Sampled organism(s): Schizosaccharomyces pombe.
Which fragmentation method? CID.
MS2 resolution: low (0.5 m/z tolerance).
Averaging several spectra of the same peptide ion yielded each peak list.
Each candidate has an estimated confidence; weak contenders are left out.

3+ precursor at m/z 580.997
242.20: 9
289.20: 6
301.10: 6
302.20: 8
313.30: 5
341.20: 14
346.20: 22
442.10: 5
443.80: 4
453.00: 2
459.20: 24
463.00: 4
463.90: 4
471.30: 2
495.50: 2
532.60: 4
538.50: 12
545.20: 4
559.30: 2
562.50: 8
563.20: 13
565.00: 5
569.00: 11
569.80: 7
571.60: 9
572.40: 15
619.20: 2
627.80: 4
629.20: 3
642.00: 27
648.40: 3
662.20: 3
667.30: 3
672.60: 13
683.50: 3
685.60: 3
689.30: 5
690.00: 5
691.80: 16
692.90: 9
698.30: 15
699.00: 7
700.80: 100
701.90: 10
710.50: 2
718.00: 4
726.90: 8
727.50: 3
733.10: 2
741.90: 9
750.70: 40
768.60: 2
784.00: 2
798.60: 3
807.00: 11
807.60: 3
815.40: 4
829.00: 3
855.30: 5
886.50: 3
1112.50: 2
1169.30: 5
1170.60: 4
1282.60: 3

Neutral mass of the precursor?
Multiplying (m/z − 1.00728) by 3 gives a neutral mass of 1739.969 Da.

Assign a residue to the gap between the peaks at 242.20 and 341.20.
The difference is 99.00, which corresponds to valine (V), residue mass 99.07.

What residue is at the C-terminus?
It is arginine (R).

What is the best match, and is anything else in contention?
1) GALVGSSLGIAGWLIGNR | confident

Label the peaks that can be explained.
700.80 y14(2+); 750.70 y15(2+); 642.00 b14(2+); 459.20 y4; 346.20 y3; 698.30 b15(2+); 572.40 y5; 341.20 b4; 672.60 y13(2+); 807.00 y16(2+); 741.90 y15-NH3(2+) or y15-H2O(2+); 242.20 b3; 726.90 b16(2+); 289.20 y2; 313.30 a4; 815.40 y7; 718.00 b16-H2O(2+); 443.80 y8(2+); 886.50 y8; 1282.60 b14; 784.00 b17(2+)

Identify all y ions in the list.
y2, y3, y4, y5, y7, y8, y13, y14, y15 and y16.

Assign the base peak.
m/z 700.80 is labelled y14(2+), which refers to the last 14 residues (GSSLGIAGWLIGNR), charge 2+.

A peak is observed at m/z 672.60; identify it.
m/z 672.60, ion y13(2+), the last 13 residues (SSLGIAGWLIGNR), charge 2+.